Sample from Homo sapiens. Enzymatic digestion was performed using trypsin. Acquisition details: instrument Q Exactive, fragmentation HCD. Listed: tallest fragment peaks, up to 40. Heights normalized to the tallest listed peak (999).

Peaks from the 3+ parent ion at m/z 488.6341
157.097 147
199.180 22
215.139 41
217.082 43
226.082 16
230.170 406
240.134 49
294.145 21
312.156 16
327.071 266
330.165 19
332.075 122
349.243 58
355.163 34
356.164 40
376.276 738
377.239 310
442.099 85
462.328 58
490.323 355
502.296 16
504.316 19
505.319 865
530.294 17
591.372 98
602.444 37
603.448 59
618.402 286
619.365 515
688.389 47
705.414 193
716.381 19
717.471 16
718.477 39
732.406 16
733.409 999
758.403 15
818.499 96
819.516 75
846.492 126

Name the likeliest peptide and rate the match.
[TMT6plex]-FLENLLEK[TMT6plex] [99%]

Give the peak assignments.
376.276 y1, 505.319 y2, 618.402 y3, 377.239 b1, 490.323 b2, 619.365 b3, 733.409 b4, 846.492 b5, 716.381 b4-NH3, 349.243 a1, 462.328 a2, 591.372 a3, 705.414 a4, 818.499 a5, 230.170 intact tag